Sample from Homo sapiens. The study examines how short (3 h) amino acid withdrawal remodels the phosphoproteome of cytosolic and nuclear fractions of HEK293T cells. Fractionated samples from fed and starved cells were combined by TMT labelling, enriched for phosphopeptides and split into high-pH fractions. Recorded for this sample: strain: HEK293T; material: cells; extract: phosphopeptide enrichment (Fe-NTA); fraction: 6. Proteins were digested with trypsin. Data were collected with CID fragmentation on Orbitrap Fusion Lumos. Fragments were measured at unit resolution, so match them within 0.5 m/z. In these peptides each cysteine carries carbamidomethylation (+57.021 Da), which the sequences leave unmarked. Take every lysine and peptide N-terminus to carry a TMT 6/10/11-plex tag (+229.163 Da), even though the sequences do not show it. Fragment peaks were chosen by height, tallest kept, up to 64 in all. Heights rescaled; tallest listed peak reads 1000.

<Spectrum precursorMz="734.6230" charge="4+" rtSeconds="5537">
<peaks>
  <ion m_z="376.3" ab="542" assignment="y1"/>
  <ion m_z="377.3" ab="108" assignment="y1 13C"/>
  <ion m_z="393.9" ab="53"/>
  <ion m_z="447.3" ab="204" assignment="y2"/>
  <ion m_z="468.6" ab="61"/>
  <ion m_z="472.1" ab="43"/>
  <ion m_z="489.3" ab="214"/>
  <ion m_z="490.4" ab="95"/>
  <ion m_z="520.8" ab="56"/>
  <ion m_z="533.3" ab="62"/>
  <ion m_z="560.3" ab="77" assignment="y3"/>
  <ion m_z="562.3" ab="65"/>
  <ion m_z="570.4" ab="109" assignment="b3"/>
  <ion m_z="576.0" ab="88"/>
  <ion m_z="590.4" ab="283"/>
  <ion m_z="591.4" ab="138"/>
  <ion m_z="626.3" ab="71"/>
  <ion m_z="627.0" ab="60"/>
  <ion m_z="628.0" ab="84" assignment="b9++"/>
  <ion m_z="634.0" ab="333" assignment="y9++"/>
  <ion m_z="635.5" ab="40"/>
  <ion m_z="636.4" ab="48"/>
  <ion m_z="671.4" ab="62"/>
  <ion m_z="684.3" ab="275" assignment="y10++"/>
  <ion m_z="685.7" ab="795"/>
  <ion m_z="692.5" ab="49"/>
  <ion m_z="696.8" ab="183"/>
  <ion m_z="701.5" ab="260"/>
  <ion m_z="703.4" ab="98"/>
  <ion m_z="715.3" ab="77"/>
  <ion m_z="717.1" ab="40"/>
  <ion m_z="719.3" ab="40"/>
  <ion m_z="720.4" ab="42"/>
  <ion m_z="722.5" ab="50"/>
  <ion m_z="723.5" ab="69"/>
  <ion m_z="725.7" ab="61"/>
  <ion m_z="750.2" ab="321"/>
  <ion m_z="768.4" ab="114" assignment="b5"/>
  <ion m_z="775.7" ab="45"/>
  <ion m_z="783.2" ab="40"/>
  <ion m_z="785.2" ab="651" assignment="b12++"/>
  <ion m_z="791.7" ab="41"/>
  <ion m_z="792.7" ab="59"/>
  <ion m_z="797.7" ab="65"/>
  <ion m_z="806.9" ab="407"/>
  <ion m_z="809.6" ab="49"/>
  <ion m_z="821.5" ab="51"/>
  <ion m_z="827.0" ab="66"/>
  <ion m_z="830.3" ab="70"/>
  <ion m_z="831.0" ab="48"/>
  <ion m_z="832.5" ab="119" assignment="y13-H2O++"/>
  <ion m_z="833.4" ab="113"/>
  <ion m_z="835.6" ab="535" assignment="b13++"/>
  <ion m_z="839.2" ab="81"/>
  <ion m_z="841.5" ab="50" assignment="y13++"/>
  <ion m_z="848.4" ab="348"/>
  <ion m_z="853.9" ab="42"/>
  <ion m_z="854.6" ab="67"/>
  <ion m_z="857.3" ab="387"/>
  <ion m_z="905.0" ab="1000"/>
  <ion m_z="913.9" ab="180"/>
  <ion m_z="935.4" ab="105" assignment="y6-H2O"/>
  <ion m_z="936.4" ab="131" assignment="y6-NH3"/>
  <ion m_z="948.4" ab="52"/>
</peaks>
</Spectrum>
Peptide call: LQVPTPEEMSNLTPESS[Phospho]PELAK - 0.85; LQVPTPEEMSNLTPES[Phospho]SPELAK - 0.10
Molecular formula: C119[13C]8H210N27[15N]2O45PS
Calculated monoisotopic mass: 2934.4703 Da
Error: -2.5 ppm
Matched intensity: 34%
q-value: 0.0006
Protein match: Serine/threonine-protein kinase BRSK2 (BRSK2, Q8IWQ3)
Organism: Homo sapiens